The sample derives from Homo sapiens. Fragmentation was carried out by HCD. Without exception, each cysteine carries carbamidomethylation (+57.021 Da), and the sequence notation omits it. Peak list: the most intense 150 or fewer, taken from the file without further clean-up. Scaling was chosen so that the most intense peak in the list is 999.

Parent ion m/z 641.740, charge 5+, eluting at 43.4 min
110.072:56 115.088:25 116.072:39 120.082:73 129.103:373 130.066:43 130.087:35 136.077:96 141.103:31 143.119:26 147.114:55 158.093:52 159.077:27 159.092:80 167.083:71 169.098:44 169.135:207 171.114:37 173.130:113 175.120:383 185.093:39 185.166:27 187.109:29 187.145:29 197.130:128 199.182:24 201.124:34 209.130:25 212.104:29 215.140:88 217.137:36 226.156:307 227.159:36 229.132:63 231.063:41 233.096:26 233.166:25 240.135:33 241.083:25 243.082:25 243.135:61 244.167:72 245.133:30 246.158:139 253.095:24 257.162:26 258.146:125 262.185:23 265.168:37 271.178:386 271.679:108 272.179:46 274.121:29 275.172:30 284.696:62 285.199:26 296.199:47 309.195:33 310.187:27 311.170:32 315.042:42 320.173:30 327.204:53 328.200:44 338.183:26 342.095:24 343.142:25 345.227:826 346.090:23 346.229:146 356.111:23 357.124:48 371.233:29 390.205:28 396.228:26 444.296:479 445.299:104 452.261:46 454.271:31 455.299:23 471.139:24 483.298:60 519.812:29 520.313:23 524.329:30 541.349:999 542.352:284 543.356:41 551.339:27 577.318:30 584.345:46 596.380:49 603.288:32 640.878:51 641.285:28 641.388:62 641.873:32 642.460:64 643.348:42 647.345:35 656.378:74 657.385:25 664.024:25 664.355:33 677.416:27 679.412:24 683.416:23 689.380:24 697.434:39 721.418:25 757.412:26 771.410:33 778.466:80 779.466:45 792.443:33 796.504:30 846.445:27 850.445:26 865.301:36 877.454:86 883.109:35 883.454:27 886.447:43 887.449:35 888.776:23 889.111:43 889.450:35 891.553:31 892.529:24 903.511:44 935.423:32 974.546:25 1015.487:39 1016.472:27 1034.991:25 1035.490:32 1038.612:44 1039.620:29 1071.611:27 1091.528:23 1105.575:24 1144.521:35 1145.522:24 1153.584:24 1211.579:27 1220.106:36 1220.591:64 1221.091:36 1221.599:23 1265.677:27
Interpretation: PKTGVLTVASYRVSKSSWLEEDDDPVVAR
How sure: near certain
Alternative assignments: none in contention
Mods: none | Explained intensity: 65% | Precursor neutral mass: 3203.664 Da
Peak identities: y1 at 175.120, y2 at 246.158, y3 at 345.227, y4 at 444.296, y5 at 541.349, y5^2+ at 271.178, y6 at 656.378, y7 at 771.410, y9 at 1015.487, y10 at 1144.521, b2 at 226.156, b3 at 327.204, b5 at 483.298, b6 at 596.380, b7 at 697.434, b8 at 796.504, b18^2+ at 974.546, b23^3+ at 850.445, b24^3+ at 888.776, y1-17 at 158.093, y2-17 at 229.132, y3-17 at 328.200, b2-17 at 209.130, b3-18 at 309.195, b7-18 at 679.412, b14-18^2+ at 721.418, a5 at 455.299, VA-28 internal at 143.119, TG internal at 159.077, VS-18 internal at 169.098, PV-28 internal at 169.135, VA internal at 171.114, TV-28 internal at 173.130, VS internal at 187.109, LT-28 internal at 187.145, PV internal at 197.130, TV internal at 201.124, LT internal at 215.140, DD internal at 231.063, TGV-18 internal at 240.135, LE internal at 243.135, TGV internal at 258.146, SW internal at 274.121, PVV internal at 296.199, YR internal at 320.173, DDD internal at 346.090, TGVL internal at 371.233, immonium Y at 136.077, immonium W at 159.092, b2 M+1 at 227.159, y5^2+ M+1 at 271.679, y5^2+ M+2 at 272.179, y3 M+1 at 346.229, y4 M+1 at 445.299, y5 M+1 at 542.352, y5 M+2 at 543.356, y6 M+1 at 657.385, b24^3+ M+1 at 889.111, b24^3+ M+2 at 889.450, y10 M+1 at 1145.522